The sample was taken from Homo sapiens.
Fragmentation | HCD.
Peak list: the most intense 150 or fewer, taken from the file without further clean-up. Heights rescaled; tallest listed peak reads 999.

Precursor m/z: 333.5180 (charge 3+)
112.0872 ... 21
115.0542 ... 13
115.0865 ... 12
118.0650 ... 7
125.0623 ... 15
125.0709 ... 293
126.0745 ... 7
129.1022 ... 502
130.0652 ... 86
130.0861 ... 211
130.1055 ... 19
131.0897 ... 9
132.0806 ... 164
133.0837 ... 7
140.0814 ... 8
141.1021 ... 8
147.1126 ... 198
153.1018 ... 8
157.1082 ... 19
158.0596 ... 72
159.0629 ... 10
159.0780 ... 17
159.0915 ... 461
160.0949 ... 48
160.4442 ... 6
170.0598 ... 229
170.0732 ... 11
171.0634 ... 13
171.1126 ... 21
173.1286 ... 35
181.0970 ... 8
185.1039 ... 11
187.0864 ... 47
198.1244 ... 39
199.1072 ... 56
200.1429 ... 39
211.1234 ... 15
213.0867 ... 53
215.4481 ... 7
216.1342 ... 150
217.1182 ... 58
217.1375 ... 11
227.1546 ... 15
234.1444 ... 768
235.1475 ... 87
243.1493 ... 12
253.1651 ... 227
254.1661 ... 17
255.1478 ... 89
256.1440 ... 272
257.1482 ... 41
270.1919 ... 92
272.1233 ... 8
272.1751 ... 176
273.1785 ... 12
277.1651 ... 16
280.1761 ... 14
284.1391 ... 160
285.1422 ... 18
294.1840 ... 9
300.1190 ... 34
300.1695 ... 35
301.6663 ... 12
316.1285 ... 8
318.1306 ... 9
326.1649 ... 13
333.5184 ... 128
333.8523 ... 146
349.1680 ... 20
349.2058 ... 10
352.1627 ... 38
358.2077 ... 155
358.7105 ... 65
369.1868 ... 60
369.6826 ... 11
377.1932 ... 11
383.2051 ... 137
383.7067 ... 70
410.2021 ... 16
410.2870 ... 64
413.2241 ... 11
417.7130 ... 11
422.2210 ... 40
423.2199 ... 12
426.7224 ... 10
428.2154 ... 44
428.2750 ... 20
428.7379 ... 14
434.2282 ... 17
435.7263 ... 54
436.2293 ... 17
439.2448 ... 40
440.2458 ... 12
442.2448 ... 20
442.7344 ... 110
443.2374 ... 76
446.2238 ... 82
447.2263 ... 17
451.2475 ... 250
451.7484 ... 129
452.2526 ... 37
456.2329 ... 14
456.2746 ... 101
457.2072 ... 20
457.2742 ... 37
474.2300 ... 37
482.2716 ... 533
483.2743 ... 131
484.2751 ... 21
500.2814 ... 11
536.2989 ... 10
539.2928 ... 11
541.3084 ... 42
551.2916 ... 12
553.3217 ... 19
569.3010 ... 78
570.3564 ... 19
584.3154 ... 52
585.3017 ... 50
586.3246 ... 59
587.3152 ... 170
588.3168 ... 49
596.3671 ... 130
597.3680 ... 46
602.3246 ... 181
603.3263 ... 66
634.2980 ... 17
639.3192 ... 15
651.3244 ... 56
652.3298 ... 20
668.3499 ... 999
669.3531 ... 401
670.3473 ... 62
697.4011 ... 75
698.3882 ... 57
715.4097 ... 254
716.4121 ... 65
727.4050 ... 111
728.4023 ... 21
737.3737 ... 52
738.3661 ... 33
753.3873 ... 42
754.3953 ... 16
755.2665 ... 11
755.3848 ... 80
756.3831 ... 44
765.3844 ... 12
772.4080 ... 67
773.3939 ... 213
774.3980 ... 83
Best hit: PWLRPDSK
Match probability: 50%
Other possibilities: PWIRPDSK (50%)
Fragment matches, assuming the first: 234.1444 y2, 482.2716 internal-LRPD, 129.1022 y1-H2O, 159.0915 imm(W), 256.1440 a2, 715.4097 y6, 451.2475 y7++, 130.0861 y1-NH3, 147.1126 y1, 602.3246 y5, 284.1391 b2, 358.2077 y6++, 216.1342 y2-H2O, 333.8523 precursor+++ M+1, 383.2051 b6++, 483.2743 internal-LRPD M+1, 451.7484 y7++ M+1, 333.5184 precursor+++, 442.7344 y7-NH3++, 456.2746 internal-WLR, 235.1475 y2 M+1, 446.2238 y4, 443.2374 y7-NH3++ M+1, 697.4011 y6-H2O, 383.7067 b6++ M+1, 603.3263 y5 M+1, 358.7105 y6++ M+1, 716.4121 y6 M+1, 369.1868 internal-RPD, 217.1182 y2-NH3, 698.3882 y6-NH3, 584.3154 y5-H2O, 585.3017 y5-NH3, 160.0949 imm(W) M+1, 428.2154 y4-H2O, 257.1482 a2 M+1, 452.2526 y7++ M+2, 457.2742 internal-WLR M+1, 300.1190 internal-PDS, 112.0872 imm(R-NH3), 484.2751 internal-LRPD M+2, 349.1680 y3, 442.2448 y7-H2O++, 553.3217 b4, 130.1055 y1-H2O M+1, 285.1422 b2 M+1, 447.2263 y4 M+1, 277.1651 b4++, 301.6663 y5++, 217.1375 y2-H2O M+1, 417.7130 b7-H2O++, 536.2989 b4-NH3, 349.2058 y6-H2O++, 426.7224 b7++, 131.0897 y1-NH3 M+1